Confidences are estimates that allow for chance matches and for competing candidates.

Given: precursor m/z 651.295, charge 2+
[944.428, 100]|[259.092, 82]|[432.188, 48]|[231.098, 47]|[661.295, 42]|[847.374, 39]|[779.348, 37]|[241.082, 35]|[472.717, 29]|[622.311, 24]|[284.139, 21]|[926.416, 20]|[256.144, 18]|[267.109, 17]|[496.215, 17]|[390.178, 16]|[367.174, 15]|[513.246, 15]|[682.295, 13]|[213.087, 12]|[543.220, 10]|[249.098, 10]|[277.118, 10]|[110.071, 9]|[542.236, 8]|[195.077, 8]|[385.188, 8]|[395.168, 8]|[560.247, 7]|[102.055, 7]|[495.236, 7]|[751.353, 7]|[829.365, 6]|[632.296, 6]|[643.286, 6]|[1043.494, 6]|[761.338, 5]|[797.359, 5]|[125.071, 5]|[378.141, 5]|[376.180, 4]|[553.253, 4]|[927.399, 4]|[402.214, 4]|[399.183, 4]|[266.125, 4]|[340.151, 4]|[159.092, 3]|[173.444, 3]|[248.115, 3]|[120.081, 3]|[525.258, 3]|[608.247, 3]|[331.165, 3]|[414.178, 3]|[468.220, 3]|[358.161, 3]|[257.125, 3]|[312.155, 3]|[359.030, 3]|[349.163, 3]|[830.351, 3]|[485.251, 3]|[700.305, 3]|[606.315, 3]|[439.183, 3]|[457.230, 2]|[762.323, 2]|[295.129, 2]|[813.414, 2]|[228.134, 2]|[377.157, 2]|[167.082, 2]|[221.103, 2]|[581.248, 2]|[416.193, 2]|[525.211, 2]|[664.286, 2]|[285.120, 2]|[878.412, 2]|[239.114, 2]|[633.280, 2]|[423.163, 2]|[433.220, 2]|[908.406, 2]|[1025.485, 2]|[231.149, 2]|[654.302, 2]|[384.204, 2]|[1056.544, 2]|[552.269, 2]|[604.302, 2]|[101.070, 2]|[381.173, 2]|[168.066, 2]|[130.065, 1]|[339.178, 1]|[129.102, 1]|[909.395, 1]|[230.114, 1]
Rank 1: EEVPWTQHEF - very strong, 99%
Chemical formula: C60H80N14O19
Protein match: Kinesin-like protein KIF1B (KIF1B, O60333)
Taxon: Homo sapiens
Neutral mass: 1300.575 Da
Explained peaks: 101.070 Imm-Q, 102.055 a1, 110.071 Imm-H, 120.081 Imm-F, 159.092 Imm-W, 230.114 TQ internal, 231.098 a2, 239.114 HE-CO internal, 241.082 b2-H2O, 249.098 HE-H2O internal, 256.144 PW-CO internal, 259.092 b2, 266.125 QH internal, 267.109 HE internal, 277.118 y2-H2O, 284.139 PW internal, 295.129 y2, 340.151 b3-H2O, 349.163 TQH-H2O internal, 358.161 b3, 367.174 TQH internal, 377.157 QHE-H2O internal, 385.188 PWT internal, 395.168 QHE internal, 414.178 y3-H2O, 416.193 WTQ internal, 432.188 y3, 472.717 y7++, 496.215 TQHE internal, 513.246 y8-H2O++, 542.236 y4-H2O, 543.220 y4-NH3, 553.253 WTQH internal, 560.247 y4, 643.286 y5-H2O, 661.295 y5, 779.348 PWTQHE internal, 829.365 y6-H2O, 830.351 y6-NH3, 847.374 y6, 926.416 y7-H2O, 927.399 y7-NH3, 944.428 y7, 1025.485 y8-H2O, 1043.494 y8

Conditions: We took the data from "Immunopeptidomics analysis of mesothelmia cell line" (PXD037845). Organism: Homo sapiens. The peptides were analyzed without enzymatic digestion. Mass spectrometer: Orbitrap Fusion.